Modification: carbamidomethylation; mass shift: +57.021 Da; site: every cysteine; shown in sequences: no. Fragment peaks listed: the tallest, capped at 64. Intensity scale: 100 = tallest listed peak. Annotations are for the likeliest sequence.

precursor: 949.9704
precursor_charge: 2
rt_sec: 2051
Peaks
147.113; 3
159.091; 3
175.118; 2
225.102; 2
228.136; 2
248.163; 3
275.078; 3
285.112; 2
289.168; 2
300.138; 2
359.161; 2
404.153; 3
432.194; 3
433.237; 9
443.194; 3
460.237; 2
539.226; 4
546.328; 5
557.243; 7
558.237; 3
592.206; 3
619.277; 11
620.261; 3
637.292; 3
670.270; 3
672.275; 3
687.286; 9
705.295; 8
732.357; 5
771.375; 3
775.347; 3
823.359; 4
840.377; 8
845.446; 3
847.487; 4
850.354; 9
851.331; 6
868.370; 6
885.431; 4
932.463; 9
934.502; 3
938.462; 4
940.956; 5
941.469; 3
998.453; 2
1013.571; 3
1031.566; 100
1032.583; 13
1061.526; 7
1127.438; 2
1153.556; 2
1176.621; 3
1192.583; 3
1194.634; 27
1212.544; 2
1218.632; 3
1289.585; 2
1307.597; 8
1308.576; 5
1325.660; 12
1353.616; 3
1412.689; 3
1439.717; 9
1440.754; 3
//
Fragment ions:
mz,ion
147.113,y1 +K
248.163,y2 +T
433.237,y4 +GQ
546.328,y5 +L
847.487,y8 +STL
934.502,y9 +S
1031.566,y10 +P
1194.634,y11 +Y
1325.660,y12 +M
1439.717,y13 +N
705.295,b7
868.370,b8 +Y
1353.616,b13
1013.571,y10-H2O
1176.621,y11-H2O
557.243,b6-NH3
687.286,b7-H2O
850.354,b8-H2O
851.331,b8-NH3
840.377,a8
940.956,prec-H2O++
941.469,prec-NH3++
Likeliest peptide: LGMGTNMYPSSTLLGQTK - confident
Elemental formula: C81H135N21O27S2; Error: -0.8 ppm; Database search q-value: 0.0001; Stretches of unproven order: L1-T5, S11-L13, G15-Q16

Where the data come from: The sample under study is from Actinidia chinensis. The sample: material: extracellular vesicles from pollen; treatment: germinated pollen; medium: germination medium (10% sucrose, boric acid, calcium nitrate). Digested with trypsin. Analysis was carried out on TripleTOF 6600.